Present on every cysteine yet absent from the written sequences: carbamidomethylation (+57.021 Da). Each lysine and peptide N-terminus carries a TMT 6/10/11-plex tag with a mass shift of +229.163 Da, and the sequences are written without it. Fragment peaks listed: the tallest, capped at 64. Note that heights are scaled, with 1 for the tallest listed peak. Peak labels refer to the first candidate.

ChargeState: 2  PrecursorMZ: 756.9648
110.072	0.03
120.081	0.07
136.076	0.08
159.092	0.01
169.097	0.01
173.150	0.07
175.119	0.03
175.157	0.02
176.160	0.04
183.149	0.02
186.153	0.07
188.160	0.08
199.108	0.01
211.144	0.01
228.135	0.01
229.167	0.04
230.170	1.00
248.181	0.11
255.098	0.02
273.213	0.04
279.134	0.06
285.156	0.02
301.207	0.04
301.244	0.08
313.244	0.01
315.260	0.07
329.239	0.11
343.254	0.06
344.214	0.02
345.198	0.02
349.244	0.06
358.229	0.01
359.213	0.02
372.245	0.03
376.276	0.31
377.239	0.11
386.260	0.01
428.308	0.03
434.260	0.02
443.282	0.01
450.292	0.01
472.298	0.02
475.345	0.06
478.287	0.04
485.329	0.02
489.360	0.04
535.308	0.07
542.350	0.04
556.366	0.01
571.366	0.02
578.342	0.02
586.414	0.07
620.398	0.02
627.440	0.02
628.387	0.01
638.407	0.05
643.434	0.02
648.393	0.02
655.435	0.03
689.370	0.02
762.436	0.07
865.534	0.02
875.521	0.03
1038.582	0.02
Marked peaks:
376.28,y1 +K
475.35,y2 +V
638.41,y3 +Y
865.53,y5 +NL
377.24,b1 +F
478.29,b2 +T
535.31,b3 +G
648.39,b4 +I
762.44,b5 +N
875.52,b6 +L
1038.58,b7 +Y
620.40,y3-H2O
349.24,a1
450.29,a2
285.16,int. GIN
120.08,immonium F
136.08,immonium Y
230.17,tag ion
Proposed peptides:
  FTGINLYVK | confident
PTMs: only the fixed ones; Formula: C67[13C]8H119N13[15N]2O17; Calculated mass: 1511.9117 Da; Precursor mass error: +2.2 ppm; Bonds covered: 8 of 8; Precursor neutral mass: 1511.915 Da

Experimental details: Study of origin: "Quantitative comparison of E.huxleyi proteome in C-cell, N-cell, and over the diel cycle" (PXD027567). organism=Emiliania huxleyi. The peptides come from proteins digested with trypsin. MS/MS on Q Exactive HF, fragmentation by HCD.